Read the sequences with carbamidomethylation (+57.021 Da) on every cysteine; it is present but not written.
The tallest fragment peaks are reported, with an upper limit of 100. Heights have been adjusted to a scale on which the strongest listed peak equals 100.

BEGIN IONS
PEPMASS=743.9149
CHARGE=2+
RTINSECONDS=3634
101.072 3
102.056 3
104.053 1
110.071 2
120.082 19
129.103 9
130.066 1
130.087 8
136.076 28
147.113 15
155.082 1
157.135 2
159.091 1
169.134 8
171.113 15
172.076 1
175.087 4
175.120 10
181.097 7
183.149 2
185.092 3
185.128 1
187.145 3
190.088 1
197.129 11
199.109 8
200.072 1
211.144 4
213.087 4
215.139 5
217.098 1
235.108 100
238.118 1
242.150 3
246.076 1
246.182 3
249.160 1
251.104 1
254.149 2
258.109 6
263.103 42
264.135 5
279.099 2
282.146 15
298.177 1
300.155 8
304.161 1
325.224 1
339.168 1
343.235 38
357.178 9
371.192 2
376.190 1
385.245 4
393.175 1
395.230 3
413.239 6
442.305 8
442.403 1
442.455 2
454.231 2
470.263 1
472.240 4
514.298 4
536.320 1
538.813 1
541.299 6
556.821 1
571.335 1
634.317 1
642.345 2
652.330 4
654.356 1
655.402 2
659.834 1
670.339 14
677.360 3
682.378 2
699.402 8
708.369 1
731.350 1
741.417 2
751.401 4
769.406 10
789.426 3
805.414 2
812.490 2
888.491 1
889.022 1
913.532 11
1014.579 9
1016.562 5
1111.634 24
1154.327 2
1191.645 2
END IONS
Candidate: DFLPTTIQEVPVK
ID confidence: high
Lower-ranked matches: -
PTMs: none; Calculated monoisotopic mass: 1485.8079 Da; Mass error: +4.9 ppm; Backbone bonds with an ion: 11 of 12; Order not shown by the fragments: D1-F2
Explained peaks: 101.072 -> immonium Q | 102.056 -> immonium E | 120.082 -> immonium F | 129.103 -> y1-18 | 130.087 -> y1-17 | 147.113 -> y1 | 169.134 -> VP-28 internal | 171.113 -> PT-28 internal | 181.097 -> PT-18 internal | 183.149 -> LP-28 internal | 187.145 -> TI-28 internal | 197.129 -> VP internal | 199.109 -> PT internal | 211.144 -> LP internal | 215.139 -> TI internal | 235.108 -> a2 | 242.150 -> IQ internal | 246.182 -> y2 | 258.109 -> QE internal | 263.103 -> b2 | 282.146 -> PTT-18 internal | 300.155 -> PTT internal | 325.224 -> y3-18 | 339.168 -> QEV-18 internal | 343.235 -> y3 | 357.178 -> QEV internal | 371.192 -> IQE internal | 376.190 -> b3 | 413.239 -> LPTT internal | 442.305 -> y4 | 454.231 -> QEVP internal | 470.263 -> IQEV internal | 472.240 -> TIQE internal | 541.299 -> PTTIQ internal | 571.335 -> y5 | 670.339 -> PTTIQE internal | 682.378 -> y6-17 | 699.402 -> y6 | 812.490 -> y7 | 913.532 -> y8 | 1014.579 -> y9 | 1111.634 -> y10

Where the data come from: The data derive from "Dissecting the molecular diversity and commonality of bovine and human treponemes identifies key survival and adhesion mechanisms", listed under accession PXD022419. Experimental condition: material: cell pellet. enzyme=trypsin. Mass spectrometer used: Q Exactive.